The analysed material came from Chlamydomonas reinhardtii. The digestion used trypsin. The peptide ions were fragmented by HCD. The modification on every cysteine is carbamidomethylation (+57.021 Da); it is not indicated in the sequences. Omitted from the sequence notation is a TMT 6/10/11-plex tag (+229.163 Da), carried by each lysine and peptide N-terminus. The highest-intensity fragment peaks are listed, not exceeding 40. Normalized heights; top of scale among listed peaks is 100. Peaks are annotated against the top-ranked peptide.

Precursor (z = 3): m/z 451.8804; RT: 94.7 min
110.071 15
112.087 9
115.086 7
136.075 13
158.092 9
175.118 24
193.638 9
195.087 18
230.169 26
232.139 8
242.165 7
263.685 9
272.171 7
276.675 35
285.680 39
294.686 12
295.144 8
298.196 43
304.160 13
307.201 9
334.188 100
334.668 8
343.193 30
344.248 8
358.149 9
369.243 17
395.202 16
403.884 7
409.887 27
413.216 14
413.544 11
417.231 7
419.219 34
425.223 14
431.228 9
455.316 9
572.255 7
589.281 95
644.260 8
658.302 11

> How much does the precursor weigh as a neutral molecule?
1352.619 Da, from (m/z − 1.00728) × 3.

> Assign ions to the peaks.
mz,ion
175.12,y1 +R
232.14,y2 +G
395.20,y3 +Y
589.28,y5 +GH
295.14,y5²⁺
193.64,b1²⁺ +R
242.17,b2²⁺ +P
158.09,y1-NH3
572.26,y5-NH3
276.68,b3-H3PO4²⁺
334.19,b4-H3PO4²⁺
431.23,b6-H3PO4²⁺
419.22,prec-H3PO4³⁺
195.09,internal GH
358.15,internal GHY
110.07,immonium H
112.09,immonium R-NH3
136.08,immonium Y
230.17,intact tag

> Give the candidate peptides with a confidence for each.
RPS[Phospho]DGHYGR (high, 99%)

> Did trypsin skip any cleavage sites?
Zero.

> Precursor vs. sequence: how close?
The calculated m/z equals 451.8803; accordingly, the error equals +0.3 ppm.